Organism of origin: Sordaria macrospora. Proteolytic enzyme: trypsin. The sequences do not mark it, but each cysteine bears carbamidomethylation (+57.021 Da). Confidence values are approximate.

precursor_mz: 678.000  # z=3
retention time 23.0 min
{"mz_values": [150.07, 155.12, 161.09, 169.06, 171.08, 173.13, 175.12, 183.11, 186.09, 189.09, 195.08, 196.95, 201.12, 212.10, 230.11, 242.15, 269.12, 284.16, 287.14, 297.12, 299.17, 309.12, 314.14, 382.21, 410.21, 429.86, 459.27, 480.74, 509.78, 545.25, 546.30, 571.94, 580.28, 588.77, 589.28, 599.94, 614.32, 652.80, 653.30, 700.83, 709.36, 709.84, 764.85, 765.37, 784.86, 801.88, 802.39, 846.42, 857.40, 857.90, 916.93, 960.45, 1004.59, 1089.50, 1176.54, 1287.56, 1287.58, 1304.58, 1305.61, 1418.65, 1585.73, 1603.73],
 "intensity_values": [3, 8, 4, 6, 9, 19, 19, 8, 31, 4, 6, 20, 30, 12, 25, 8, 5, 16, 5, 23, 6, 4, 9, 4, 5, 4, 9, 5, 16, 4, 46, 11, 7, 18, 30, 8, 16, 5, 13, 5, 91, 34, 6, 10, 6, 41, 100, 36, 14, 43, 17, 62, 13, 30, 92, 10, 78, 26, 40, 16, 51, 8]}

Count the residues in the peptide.
The peptide is 18 residues long.

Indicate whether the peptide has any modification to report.
No modifications to list.

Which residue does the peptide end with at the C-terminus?
Arginine (R)

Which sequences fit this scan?
LSTQGQIQSENHYSNGLR
Estimated confidence: 99%

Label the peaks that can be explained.
1176.54  y10
709.36  y6
1287.58  y11-NH3
960.45  y8
1585.73  y14-NH3
546.30  y5
801.88  y14(2+)
1305.61  b12-H2O
846.42  y7
186.09  internal QG
201.12  b2
1089.50  y9
1304.58  y11
230.11  internal TQ
173.13  a2
175.12  y1
588.77  y10(2+)
284.16  b3-H2O
857.40  y15-NH3(2+)
653.30  b12-H2O(2+)
212.10  internal TQ-H2O
459.27  y4
314.14  internal QGQ
171.08  internal ST-H2O
242.15  internal QI
183.11  b2-H2O
764.85  y13-NH3(2+)
299.17  internal GQI
287.14  internal TQG
480.74  y8(2+)
700.83  y12-NH3(2+)
269.12  internal TQG-H2O
652.80  y11(2+)
545.25  y9(2+)
161.09  internal ST-CO
189.09  internal ST

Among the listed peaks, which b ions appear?
b2.

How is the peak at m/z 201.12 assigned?
At m/z 201.12: b2, corresponding to the first 2 residues (LS), charge 1+.